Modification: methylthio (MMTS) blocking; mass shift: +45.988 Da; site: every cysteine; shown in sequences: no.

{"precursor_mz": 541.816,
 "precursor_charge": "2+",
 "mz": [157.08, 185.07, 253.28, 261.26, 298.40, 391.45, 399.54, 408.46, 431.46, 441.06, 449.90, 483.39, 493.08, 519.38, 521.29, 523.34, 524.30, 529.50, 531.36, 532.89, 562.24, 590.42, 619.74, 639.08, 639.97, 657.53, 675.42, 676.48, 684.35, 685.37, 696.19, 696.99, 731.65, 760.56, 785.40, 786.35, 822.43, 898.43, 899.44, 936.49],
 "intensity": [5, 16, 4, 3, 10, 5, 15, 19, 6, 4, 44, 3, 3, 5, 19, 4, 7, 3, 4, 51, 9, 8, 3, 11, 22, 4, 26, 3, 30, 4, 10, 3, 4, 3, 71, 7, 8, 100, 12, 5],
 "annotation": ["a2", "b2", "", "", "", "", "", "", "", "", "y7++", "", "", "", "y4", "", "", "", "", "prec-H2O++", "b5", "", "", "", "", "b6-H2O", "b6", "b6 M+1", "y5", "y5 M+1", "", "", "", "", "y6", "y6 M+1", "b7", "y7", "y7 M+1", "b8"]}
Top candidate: AIITYLFNK
How sure: 0.99
Mods: none; Formula: C53H83N11O13; Theoretical neutral mass: 1081.6172 Da; Backbone bonds with an ion: 7 of 8; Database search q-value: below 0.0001; Observed mass: 1081.617 Da

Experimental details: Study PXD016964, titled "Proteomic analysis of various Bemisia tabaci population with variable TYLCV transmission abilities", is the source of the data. Sampled organism(s): Bemisia tabaci. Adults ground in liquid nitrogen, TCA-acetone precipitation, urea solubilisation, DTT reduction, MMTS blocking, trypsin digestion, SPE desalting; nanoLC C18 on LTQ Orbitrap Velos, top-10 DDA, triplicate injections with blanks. Experimental condition: material: whole adult insects; medium: cotton seedlings. The protease used was trypsin. Instrument used: LTQ Orbitrap Velos. Fragment tolerance: 0.5 m/z.